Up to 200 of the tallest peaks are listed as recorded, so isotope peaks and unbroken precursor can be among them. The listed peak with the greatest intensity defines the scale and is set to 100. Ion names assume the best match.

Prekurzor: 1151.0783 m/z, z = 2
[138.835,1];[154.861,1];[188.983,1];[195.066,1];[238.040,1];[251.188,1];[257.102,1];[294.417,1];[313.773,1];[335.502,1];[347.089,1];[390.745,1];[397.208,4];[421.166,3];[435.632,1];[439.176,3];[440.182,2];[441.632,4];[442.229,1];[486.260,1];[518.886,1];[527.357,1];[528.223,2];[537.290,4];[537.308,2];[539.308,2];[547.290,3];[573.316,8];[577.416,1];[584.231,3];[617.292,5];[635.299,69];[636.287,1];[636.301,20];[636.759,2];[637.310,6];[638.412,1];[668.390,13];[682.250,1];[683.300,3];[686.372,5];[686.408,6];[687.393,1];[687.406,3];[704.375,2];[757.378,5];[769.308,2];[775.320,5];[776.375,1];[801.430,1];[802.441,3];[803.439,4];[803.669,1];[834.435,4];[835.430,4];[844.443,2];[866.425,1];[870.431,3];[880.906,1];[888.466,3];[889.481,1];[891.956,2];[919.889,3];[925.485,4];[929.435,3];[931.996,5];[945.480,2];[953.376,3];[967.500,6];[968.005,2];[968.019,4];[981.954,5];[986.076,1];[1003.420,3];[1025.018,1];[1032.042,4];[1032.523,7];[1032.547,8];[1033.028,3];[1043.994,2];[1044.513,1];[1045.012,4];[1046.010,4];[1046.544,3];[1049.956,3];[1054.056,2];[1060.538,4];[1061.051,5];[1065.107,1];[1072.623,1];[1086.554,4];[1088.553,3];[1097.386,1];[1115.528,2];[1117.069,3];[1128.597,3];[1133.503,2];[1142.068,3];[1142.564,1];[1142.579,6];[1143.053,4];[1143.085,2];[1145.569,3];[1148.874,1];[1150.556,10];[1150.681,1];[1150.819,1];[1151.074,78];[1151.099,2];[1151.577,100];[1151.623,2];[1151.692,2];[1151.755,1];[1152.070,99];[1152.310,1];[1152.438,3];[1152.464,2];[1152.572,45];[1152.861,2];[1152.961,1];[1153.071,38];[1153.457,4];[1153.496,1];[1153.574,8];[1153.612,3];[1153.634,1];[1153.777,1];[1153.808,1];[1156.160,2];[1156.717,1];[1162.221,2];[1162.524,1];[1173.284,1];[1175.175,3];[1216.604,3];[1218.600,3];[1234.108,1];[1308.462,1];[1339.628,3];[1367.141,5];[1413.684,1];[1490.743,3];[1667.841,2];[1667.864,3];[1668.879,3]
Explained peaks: internal-PVAE (397.208) | y4-18 (421.166) | y4 (439.176) | y4 M+1 (440.182) | b6 (573.316) | y6-18 (617.292) | y6 (635.299) | y6 M+1 (636.301) | y6 M+2 (637.310) | b7-18 (668.390) | b7 (686.408) | b7 M+1 (687.406) | b8 (801.430) | b9 (888.466) | b19(2+) (931.996) | b10 (945.480) | b20(2+) (967.500) | b20(2+) M+1 (968.005) | b21(2+) (1032.042) | b21(2+) M+1 (1032.547) | y21(2+) (1043.994) | b22(2+) (1060.538) | parent-18(2+) (1142.068) | parent-18(2+) M+1 (1142.564) | parent-17(2+) (1142.579) | parent-17(2+) M+1 (1143.085) | parent(2+) (1151.074) | parent(2+) M+1 (1151.577) | b13 (1216.604) | y14 (1413.684)
Peptide call: TLTGTVIDSGDGVTHVIPVAEGY, 99%
Mods: none; Formula: C101H161N25O36; Precursor error: -5.0 ppm; Bond coverage: 12 of 22; Protein's organism: Homo sapiens; Neutral mass: 2300.142 Da; Termini: one end was not made by the enzyme; Residues the ladder does not order: T1-L2, T3-V6, D11-V13, T14-I17, P18-V19

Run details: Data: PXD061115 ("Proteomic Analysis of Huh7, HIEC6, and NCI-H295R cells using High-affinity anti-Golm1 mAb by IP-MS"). This one is from Homo sapiens. The sample: strain: NCI-H295R; treatment: control IgG pull-down; extract: immunoprecipitation. The digest was prepared with trypsin. Analysis was carried out on Bruker Daltonics timsTOF series.